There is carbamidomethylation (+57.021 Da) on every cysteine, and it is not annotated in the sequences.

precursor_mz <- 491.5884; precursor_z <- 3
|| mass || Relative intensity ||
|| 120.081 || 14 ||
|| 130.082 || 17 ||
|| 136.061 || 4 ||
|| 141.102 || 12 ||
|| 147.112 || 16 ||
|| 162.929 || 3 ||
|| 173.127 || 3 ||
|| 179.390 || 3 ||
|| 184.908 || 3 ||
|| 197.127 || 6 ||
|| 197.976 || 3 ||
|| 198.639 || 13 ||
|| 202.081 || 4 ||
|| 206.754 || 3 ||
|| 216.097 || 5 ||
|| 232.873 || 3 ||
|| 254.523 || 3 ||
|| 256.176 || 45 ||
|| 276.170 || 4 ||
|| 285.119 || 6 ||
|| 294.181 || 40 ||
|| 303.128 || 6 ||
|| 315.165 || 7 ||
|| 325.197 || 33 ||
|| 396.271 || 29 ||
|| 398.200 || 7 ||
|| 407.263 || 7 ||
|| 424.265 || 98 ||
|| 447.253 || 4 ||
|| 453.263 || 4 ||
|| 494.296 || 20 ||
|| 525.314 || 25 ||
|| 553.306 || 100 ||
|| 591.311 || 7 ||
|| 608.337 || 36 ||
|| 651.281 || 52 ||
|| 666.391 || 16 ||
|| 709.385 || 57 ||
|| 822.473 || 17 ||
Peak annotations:
147.11: y_1 +K
294.18: y_2 +F
407.26: y_3 +L
494.30: y_4 +S
608.34: y_5 +N
709.39: y_6 +T
822.47: y_7 +L
256.18: b_2 +RV
651.28: b_5 +S(+79.97)VE
276.17: y_2-H2O
591.31: y_5-NH3
120.08: b_2-NH3 2+
325.20: b_3-H3PO4
424.27: b_4-H3PO4
553.31: b_5-H3PO4
666.39: b_6-H3PO4
202.08: int(NS)
216.10: int(TN)
285.12: int(TNS-H2O)
303.13: int(TNS)
315.17: int(NSL)
Peptide matches:
#1 RVS(+79.97)VELTNSLFK	confident, 99%
Modifications: phosphorylation on S3
Monoisotopic mass: 1471.7436 Da
Precursor error: -0.2 ppm
Matched intensity: 80%
Bonds covered: 8 of 11
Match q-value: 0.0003
Neutral mass: 1471.743 Da
Residues the ladder does not order: R1-V2, S3-E5

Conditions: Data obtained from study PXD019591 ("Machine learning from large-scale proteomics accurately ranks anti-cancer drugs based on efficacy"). Species of origin: Homo sapiens. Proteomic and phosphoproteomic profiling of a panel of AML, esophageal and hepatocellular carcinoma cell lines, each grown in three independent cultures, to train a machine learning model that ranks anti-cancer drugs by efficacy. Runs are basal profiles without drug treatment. Sample conditions: material: cancer cell line. Digestion enzyme: trypsin. Tandem mass spectra were obtained on Q Exactive Plus.